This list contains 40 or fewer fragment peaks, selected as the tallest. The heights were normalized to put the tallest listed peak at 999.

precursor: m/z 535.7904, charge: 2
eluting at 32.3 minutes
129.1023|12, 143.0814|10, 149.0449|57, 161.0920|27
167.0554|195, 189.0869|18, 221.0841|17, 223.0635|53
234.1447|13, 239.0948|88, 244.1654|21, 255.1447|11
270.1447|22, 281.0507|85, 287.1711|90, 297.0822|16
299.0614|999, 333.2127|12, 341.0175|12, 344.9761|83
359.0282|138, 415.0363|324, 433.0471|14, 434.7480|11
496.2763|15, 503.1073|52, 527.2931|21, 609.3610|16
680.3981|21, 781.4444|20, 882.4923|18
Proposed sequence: TSTTALYVSK
Est. probability: 90%
Modifications: none | Molecular formula: C47H79N11O17 | Calculated mass: 1069.5655 Da | Bonds covered: 7 of 9 | Protein: Chromodomain-helicase dna-binding protein (A0A0F7SMJ3) | Position in protein: 227-236 | Species: Phaffia rhodozyma | Order taken from the database: T1-S2, S9-K10
Ion assignments:
- 234.1447: y2
- 333.2127: y3
- 496.2763: y4
- 609.3610: y5
- 680.3981: y6
- 781.4444: y7
- 882.4923: y8
- 189.0869: b2
- 129.1023: y1-H2O
- 161.0920: a2

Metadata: The sample material stems from Phaffia rhodozyma. Experimental condition: strain: CBS 6938; material: cells; time: 12 h culture; extract: K-ε-GG ubiquitin remnant peptide enrichment. Digestion: trypsin. How were the spectra acquired? On Q Exactive HF-X, using HCD.